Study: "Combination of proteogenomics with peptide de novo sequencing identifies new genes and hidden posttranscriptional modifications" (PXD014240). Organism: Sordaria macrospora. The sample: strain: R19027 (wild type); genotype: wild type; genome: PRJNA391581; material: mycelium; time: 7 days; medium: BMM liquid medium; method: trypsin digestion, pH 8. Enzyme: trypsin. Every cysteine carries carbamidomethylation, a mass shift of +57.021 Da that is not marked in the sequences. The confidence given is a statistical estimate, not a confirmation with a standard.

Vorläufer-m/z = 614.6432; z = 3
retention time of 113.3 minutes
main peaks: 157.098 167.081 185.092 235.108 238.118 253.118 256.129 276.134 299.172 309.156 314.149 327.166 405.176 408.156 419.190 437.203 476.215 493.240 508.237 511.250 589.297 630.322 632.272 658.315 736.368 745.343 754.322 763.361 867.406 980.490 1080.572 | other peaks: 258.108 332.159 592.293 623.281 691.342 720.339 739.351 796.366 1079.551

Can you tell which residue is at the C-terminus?
Serine (S)

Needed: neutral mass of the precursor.
A neutral mass of 1840.908 Da follows from (m/z − 1.00728) × 3.

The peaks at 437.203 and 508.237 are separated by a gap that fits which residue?
The peaks are 71.034 apart, matching alanine (A) with residue mass 71.037.

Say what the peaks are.
253.118	y2+ +FS
437.203	y4+ +PS
508.237	y5+ +A
763.361	y8+ +PSA
589.297	b5+
736.368	b6+ +F
867.406	b7+ +M
980.490	b8+ +I
1079.551	b9+ +V
235.108	y2-H2O+
419.190	y4-H2O+
238.118	int(PSA-H2O)
256.129	int(PSA)
314.149	int(PSF-H2O)
327.166	int(PSAA)
332.159	int(PSF)
405.176	int(FQE)
408.156	int(EFM)
476.215	int(AFQE)
511.250	int(PSAAPS)

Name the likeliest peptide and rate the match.
LAFQEFMIVPSAAPSFS, probability 0.99

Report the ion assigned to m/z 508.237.
That peak, m/z 508.237, is y5+: the last 5 residues (APSFS), charge 1+.

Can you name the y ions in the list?
y2, y4, y5 and y8.

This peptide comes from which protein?
Enolase (SMACR_00379, A0A8S8ZQ61), residues 164 to 180.